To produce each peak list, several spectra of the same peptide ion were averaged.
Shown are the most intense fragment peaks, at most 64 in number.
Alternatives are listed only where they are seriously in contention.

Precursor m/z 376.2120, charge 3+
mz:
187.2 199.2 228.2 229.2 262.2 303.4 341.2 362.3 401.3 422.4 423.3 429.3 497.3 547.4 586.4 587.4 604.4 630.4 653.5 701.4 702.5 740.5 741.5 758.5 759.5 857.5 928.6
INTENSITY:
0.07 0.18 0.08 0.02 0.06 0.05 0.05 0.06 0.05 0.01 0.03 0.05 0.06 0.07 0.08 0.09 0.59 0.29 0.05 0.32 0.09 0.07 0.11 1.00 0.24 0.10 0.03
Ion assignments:
ion	m/z
y2 +DK	262.2
y4 +ER	547.4
y5 +G	604.4
y6 +P	701.4
y7 +G	758.5
y8 +V	857.5
y8^2+	429.3
y9 +A	928.6
b2 +VV	199.2
y3-17	401.3
y5-18	586.4
y5-17	587.4
y7-18	740.5
y7-17	741.5
y6 isotope	702.5
y7 isotope	759.5
Hits:
1. VVAVGPGERDK, probability 0.99
Elemental formula: C48H83N15O16; Theoretical neutral mass: 1125.6142 Da; Explained intensity: 80%; Cleavages seen: 7 of 10

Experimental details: Sample source (organism): Zea mays. These are HCD spectra. Fragments were measured at unit resolution, so match them within 0.5 m/z.